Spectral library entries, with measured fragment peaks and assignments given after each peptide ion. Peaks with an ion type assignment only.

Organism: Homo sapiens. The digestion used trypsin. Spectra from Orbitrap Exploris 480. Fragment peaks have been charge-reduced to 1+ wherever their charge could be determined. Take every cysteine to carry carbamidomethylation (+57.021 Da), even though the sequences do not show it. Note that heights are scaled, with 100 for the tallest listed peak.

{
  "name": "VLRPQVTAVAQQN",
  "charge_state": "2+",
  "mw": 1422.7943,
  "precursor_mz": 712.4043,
  "peak_list": {"133.061": [24, "y1"],"143.118": [3, "internal AV-CO"],"171.112": [5, "internal AV"],"200.103": [24, "internal AQ"],"201.124": [3, "internal VT"],"226.119": [3, "internal PQ"],"243.109": [36, "y2-H2O"],"244.093": [31, "y2-NH3"],"257.124": [7, "internal QQ"],"261.119": [30, "y2"],"299.171": [3, "internal VAQ"],"328.162": [8, "internal AQQ"],"369.261": [13, "b3"],"371.167": [13, "y3-H2O"],"372.151": [10, "y3-NH3"],"389.179": [3, "y3"],"443.189": [6, "y4-NH3"],"460.213": [3, "y4"],"594.372": [4, "b5"],"646.379": [3, "b12^2"],"665.447": [8, "a6"],"693.439": [8, "b6"],"776.478": [16, "b7-H2O"],"794.489": [18, "b7"],"837.530": [12, "a8"],"847.515": [30, "b8-H2O"],"865.525": [82, "b8"],"936.599": [57, "a9"],"964.593": [100, "b9"],"1007.635": [32, "a10"],"1035.631": [77, "b10"],"1135.695": [33, "a11"],"1163.688": [65, "b11"]}
}
Match probability: 0.99

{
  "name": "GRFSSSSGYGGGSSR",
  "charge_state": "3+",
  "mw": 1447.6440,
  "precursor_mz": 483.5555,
  "peak_list": {"112.087": [11, "imm. R-NH3"],"136.076": [90, "imm. Y"],"175.119": [17, "y1"],"223.112": [5, "y5-H2O^2"],"349.183": [7, "y3"],"406.204": [10, "y4"],"463.227": [26, "y5"],"520.248": [100, "y6"],"535.263": [5, "b5"],"604.284": [5, "b6-H2O"],"622.295": [5, "b6"],"683.310": [5, "y7"],"691.319": [5, "b7-H2O"],"738.355": [17, "a8"],"740.330": [5, "y8"],"766.348": [53, "b8"]}
}
Match probability: 0.99

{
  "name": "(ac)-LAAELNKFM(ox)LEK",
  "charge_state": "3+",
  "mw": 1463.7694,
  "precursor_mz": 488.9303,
  "peak_list": {"115.087": [6, "internal AA-CO"],"120.081": [13, "imm. F"],"128.107": [100, "a1"],"129.102": [24, "y1-H2O"],"130.086": [11, "y1-NH3"],"143.081": [10, "internal AA"],"147.113": [18, "y1"],"173.092": [9, "internal AE-CO"],"199.144": [25, "a2"],"201.087": [14, "internal AE"],"209.128": [7, "b2-H2O"],"227.139": [17, "b2"],"243.146": [3, "internal NK"],"258.145": [5, "y2-H2O"],"272.124": [7, "internal AAE"],"276.156": [4, "y2"],"298.176": [4, "b3"],"314.171": [3, "internal AEL"],"389.239": [5, "y3"],"427.217": [6, "b4"],"472.279": [6, "y4-CH4SO"],"536.271": [5, "y4"],"619.346": [8, "y5-CH4SO"],"683.343": [15, "y5"],"747.437": [5, "y6-CH4SO"],"811.439": [6, "y6"],"861.483": [13, "y7-CH4SO"],"925.481": [15, "y7"],"974.568": [5, "y8-CH4SO"],"1038.565": [17, "y8"],"1149.595": [7, "y9-H2O"],"1167.610": [5, "y9"],"1174.646": [13, "y10-CH4SO"],"1221.614": [4, "y10-NH3"],"1238.645": [15, "y10"],"1245.682": [7, "y11-CH4SO"],"1309.682": [11, "y11"]}
}
Match probability: 0.85